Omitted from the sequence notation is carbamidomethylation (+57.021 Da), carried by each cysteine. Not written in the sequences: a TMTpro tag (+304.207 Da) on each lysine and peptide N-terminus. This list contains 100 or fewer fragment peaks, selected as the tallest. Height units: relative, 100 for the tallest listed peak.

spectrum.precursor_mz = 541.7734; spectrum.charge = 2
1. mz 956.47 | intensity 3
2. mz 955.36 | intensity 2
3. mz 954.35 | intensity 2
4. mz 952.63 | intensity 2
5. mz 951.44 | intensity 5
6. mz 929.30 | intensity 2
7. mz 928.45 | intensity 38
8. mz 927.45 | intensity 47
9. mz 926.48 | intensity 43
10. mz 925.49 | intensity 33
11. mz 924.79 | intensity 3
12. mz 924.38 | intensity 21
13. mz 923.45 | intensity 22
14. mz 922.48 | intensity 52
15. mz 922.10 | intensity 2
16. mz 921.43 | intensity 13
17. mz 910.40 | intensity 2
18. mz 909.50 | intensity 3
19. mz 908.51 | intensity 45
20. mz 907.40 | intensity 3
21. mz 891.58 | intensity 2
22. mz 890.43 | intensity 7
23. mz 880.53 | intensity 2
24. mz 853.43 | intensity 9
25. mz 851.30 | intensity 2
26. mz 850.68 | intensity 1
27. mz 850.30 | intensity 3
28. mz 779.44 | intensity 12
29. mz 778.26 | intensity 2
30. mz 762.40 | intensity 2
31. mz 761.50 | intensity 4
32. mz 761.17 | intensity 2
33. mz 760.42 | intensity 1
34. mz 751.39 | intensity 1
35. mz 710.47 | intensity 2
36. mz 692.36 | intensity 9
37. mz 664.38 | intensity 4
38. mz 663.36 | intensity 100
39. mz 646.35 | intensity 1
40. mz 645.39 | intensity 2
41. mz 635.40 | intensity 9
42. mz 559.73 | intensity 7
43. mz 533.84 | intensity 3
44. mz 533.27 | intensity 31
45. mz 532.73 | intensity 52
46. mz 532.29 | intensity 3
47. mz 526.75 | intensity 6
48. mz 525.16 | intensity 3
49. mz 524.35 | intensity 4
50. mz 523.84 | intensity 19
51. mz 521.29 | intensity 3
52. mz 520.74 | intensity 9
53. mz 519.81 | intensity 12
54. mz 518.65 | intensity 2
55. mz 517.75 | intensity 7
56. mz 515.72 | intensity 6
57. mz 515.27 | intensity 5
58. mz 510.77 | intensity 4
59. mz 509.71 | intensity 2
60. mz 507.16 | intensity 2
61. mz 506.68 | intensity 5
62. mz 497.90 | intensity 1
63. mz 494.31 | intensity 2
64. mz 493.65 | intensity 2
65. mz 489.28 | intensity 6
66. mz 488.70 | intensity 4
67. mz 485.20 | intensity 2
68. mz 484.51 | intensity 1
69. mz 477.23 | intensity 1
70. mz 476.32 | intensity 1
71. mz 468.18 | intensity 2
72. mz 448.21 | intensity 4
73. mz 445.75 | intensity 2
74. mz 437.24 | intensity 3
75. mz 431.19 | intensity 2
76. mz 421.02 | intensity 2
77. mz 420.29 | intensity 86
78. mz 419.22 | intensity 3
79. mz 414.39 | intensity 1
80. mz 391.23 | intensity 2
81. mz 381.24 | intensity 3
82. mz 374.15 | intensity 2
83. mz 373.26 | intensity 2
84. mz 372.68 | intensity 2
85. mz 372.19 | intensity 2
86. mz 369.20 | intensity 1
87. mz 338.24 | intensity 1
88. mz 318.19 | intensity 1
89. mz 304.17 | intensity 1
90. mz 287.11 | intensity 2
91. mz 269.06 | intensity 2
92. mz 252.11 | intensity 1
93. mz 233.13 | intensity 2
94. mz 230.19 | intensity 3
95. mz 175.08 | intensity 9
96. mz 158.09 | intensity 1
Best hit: DTNGSER [0.99]
PTMs: only the fixed ones
Theoretical neutral mass: 1081.5325 Da
Mass error: -0.2 ppm
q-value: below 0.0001
From protein: Proteasome subunit alpha (prcA, A0A291Q4N4)
Protein's organism: Streptomyces formicae
Stretches of unproven order: none
Interpreted peaks: 175.08 = y1, 420.29 = b1, 448.21 = y4, 521.29 = b2, 532.73 = parent-H2O++, 635.40 = b3, 645.39 = y6-H2O, 663.36 = y6, 692.36 = b4, 761.50 = b5-H2O, 779.44 = b5, 880.53 = a6, 890.43 = b6-H2O, 908.51 = b6, 909.50 = b6 M+1

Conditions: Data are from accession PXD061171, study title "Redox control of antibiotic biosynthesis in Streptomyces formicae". Sample species: Streptomyces formicae. Sample conditions: material: whole-cell biomass; medium: SFM agar; time: 5 days growth. Digested with trypsin. Precursors were fragmented using CID; instrument: Orbitrap Eclipse. MS2 resolution: low (0.5 m/z tolerance).